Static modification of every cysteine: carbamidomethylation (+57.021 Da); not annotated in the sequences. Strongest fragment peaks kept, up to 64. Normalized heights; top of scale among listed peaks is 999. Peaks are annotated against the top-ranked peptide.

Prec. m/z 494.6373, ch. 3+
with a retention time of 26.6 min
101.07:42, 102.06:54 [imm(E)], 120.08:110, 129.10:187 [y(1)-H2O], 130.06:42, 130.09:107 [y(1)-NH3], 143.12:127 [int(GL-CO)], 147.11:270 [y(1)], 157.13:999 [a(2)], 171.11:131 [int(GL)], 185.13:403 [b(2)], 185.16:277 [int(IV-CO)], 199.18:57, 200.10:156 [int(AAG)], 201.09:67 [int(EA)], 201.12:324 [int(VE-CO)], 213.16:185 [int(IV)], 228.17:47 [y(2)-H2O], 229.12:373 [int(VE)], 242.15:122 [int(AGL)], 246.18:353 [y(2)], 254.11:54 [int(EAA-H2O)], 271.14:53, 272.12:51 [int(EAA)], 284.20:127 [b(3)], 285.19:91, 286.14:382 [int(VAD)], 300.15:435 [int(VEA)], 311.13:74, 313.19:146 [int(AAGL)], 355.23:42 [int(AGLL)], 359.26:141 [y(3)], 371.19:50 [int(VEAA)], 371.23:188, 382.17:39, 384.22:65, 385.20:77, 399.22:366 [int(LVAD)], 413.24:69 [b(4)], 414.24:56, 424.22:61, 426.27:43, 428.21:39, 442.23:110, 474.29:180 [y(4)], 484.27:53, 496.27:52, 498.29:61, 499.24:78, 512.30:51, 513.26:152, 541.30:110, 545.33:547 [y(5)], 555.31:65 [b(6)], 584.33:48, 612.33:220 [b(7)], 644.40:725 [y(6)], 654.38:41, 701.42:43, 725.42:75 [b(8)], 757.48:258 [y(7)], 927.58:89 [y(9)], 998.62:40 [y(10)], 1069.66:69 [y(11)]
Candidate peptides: {"AIVEAAGLLVADIVK": "99%"}
PTMs: none
Molecular formula: C68H120N16O20
Calculated monoisotopic mass: 1480.8865 Da
Matched intensity: 82%
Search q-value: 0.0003
Measured neutral mass: 1480.890 Da
Order not fixed by the main ion series: A1-I2

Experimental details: The digestion used trypsin. Instrument used: Q Exactive HF. Fragmentation used: HCD.